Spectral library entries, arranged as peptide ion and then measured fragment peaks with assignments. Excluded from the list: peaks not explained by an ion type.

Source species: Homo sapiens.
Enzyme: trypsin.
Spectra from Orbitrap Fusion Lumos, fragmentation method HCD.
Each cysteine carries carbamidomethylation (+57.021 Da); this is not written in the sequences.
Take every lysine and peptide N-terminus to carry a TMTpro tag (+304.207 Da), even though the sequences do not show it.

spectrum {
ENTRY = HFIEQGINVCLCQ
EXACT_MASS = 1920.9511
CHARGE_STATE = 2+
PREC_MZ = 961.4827
1343.745|0.212 = b9 13C
1342.744|0.160 = b9
1243.674|0.296 = b8
1129.632|0.236 = b7
1017.550|0.395 = b6 13C
1016.548|0.356 = b6
959.526|0.318 = b5
831.469|0.489 = b4
702.426|0.534 = b3
671.876|0.227 = b9(2+)
622.342|0.412 = b8(2+)
589.342|0.536 = b2
565.321|0.264 = b7(2+)
508.778|0.850 = b6(2+)
442.274|0.539 = b1
434.153|0.217 = int CLC
307.107|1.000 = y2
305.214|0.202 = tag ion
290.080|0.234 = y2-17
289.096|0.419 = y2-18
274.122|0.446 = int CL
246.127|0.229 = int CL-28
147.077|0.183 = y1
}
Confidence: near certain

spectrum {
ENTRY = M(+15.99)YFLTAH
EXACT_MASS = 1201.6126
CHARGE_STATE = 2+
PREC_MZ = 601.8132
1047.550|0.035 = b6
1029.539|0.033 = b6-18
983.552|0.076 = b6-64
976.512|0.101 = b5
958.503|0.062 = b5-18
912.515|0.184 = b5-64
875.466|0.127 = b4
847.470|0.033 = a4
811.468|0.222 = b4-64
762.382|0.242 = b3
734.387|0.045 = a3
698.384|0.265 = b3-64
615.314|0.252 = b2
587.319|0.034 = a2
569.815|0.167 = prec-64(2+)
551.315|0.125 = b2-64
452.251|0.126 = b1
441.246|0.032 = y4
328.162|0.101 = y3
227.114|0.268 = y2
209.103|0.072 = y2-18
156.077|1.000 = y1
136.076|0.044 = imm Y
120.081|0.143 = imm F
110.071|0.302 = imm H
}
Confidence: near certain